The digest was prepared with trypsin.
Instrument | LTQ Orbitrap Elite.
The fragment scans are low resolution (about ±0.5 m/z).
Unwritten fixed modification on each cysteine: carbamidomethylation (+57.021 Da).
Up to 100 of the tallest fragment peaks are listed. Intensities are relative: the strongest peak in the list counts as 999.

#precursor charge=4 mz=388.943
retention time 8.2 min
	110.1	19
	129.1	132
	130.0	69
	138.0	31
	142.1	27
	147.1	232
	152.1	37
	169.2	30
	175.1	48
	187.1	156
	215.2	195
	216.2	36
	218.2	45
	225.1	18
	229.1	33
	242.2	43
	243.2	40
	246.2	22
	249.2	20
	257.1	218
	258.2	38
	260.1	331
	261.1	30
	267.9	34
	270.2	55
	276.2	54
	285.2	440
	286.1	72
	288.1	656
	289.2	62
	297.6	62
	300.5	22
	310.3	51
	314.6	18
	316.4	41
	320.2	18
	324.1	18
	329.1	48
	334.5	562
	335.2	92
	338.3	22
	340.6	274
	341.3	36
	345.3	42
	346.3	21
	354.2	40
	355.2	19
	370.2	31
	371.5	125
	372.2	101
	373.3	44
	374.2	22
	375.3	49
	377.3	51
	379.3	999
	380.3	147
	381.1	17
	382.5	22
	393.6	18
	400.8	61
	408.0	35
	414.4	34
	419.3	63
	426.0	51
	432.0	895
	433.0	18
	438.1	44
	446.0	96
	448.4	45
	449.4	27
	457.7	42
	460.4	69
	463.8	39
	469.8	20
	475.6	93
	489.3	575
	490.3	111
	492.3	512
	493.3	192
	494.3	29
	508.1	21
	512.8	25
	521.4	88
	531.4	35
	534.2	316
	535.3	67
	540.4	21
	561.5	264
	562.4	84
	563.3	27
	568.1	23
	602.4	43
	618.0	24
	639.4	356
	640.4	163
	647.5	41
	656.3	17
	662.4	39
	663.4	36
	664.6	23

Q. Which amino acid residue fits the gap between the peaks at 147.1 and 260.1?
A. The separation is 113.0, consistent with leucine or isoleucine (L/I) at residue mass 113.1.

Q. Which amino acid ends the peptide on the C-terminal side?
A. The residue is lysine (K).

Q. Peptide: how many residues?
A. A total of 12 residues.

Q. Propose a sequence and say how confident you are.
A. RFDDEHIQHDIK (prob. 99%)

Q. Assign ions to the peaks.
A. 432.0 -> b10+++; 260.1 -> y2; 534.2 -> b4; 340.6 -> y8+++; 147.1 -> y1; 129.1 -> a1 or y1-H2O; 446.0 -> y7++; 521.4 -> b8++; 535.3 -> b4 M+1; 419.3 -> b3; 375.3 -> y3

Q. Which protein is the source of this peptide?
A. Heat shock 70 kDa protein, mitochondrial, putative (Tb06.4F7.750, Q585X3), residues 100 to 111.